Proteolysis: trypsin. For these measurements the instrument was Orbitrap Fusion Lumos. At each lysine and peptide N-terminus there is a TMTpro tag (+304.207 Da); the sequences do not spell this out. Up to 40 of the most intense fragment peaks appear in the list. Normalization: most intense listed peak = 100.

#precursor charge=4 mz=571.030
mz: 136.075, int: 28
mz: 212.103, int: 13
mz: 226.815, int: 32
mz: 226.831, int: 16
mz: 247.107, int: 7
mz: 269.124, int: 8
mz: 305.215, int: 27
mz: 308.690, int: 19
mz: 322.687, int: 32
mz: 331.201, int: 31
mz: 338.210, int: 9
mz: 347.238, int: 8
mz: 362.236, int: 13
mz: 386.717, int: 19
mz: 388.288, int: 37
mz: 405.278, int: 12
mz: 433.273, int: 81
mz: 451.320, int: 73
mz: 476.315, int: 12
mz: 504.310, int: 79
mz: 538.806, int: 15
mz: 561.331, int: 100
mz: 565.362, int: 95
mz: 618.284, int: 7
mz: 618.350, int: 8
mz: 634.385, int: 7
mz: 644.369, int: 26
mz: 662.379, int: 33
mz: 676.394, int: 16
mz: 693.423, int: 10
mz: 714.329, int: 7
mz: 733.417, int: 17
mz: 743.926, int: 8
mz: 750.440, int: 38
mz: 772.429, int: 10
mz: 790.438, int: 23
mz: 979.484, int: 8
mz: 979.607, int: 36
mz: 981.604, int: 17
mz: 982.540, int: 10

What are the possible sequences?
GAAGTQYDDSNM(+15.99)GQNK
P(correct): 99%
Competing matches: -

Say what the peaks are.
136.075 = imm. Y | 305.215 = tag ion | 362.236 = b1 | 405.278 = a2 | 433.273 = b2 | 451.320 = y1 | 476.315 = a3 | 504.310 = b3 | 561.331 = b4 | 565.362 = y2 | 634.385 = a5 | 644.369 = b5-H2O | 662.379 = b5 | 676.394 = y3-NH3 | 693.423 = y3 | 733.417 = y4-NH3 | 750.440 = y4 | 772.429 = b6-H2O | 790.438 = b6

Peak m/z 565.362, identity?
The ion y2 gives the peak at m/z 565.362; it corresponds to the last 2 residues (NK), charge 1+.

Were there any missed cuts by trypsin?
Missed cleavages: none.

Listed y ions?
y1, y2, y3 and y4.

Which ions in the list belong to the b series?
b1, b2, b3, b4, b5 and b6.